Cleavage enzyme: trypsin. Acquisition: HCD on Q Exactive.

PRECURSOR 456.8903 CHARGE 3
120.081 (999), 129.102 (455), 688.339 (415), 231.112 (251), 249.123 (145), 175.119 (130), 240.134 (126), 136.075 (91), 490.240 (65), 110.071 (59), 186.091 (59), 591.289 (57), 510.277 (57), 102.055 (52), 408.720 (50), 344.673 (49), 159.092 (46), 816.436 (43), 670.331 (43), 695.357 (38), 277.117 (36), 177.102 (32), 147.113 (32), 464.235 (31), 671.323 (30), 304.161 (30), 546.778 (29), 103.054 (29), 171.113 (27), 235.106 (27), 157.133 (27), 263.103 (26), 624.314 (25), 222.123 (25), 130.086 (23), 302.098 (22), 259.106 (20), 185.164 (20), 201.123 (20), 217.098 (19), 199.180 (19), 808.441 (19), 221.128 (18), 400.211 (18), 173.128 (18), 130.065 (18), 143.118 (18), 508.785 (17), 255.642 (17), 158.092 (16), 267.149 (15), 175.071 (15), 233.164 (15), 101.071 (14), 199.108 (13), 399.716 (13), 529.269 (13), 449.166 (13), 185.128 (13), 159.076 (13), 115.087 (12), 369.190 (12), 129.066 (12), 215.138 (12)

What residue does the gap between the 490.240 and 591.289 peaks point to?
The spacing of 101.049 matches threonine (T), whose residue mass is 101.048.

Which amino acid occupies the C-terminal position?
R = arginine.

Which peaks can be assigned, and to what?
ion	m/z
a1	102.055
immonium F	120.081
y1-NH3	158.092
immonium W	159.092
int. PT-CO	171.113
y1	175.119
int. PT	199.108
a2	249.123
b2-H2O	259.106
b2	277.117
y2	304.161
y5^2+	344.673
y6-H2O^2+	399.716
y6-NH3^2+	400.211
y6^2+	408.720
y7-H2O^2+	464.235
y3	490.240
y8^2+	546.778
y4	591.289
y5-H2O	670.331
y5	688.339
y6	816.436

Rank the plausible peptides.
EFFEKPTWER
Match confidence: 0.99